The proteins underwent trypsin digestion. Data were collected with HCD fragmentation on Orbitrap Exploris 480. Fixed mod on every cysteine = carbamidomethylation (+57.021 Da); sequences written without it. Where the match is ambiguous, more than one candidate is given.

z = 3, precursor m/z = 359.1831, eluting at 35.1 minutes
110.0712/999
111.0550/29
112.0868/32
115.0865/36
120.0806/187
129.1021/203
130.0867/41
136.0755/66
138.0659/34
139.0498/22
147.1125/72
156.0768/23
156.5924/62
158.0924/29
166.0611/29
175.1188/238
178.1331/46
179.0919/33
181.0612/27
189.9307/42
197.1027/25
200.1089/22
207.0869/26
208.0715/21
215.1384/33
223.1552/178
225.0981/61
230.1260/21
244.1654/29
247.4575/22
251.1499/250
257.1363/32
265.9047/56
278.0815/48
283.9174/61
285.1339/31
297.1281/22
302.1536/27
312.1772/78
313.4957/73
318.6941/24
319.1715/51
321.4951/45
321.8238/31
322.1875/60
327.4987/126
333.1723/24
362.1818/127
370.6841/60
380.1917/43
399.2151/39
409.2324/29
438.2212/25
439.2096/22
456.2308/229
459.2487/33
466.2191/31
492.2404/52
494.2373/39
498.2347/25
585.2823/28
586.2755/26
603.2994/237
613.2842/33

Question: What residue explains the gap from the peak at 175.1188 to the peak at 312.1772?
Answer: The step is 137.0584; histidine (H) has residue mass 137.0589 and matches it.

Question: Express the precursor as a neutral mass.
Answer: By the relation M = (m/z − 1.00728) × 3, M is 1074.527 Da.

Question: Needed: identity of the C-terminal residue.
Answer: Arginine, written R.

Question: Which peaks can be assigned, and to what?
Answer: y1 +R = 175.1188, y2 +H = 312.1772, y2^2 = 156.5924, y3^2 +S = 200.1089, y4 +G = 456.2308, b4 = 492.2404, y1-NH3 = 158.0924, y4-H2O = 438.2212, int SH-CO = 197.1027, int SH-H2O = 207.0869, int SH = 225.0981, Imm-H = 110.0712, Imm-R-NH3 = 112.0868, Imm-F = 120.0806

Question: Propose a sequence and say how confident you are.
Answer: EKFSQGSHR
Confidence: probable

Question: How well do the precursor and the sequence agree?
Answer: Calculated m/z: 359.1808; error: +6.3 ppm.

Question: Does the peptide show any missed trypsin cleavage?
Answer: missed=1; after K2.

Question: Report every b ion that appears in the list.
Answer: b4.

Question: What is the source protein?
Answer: Dynein axonemal heavy chain 11 (Dnah11, E9Q7N9), residues 3978 to 3986.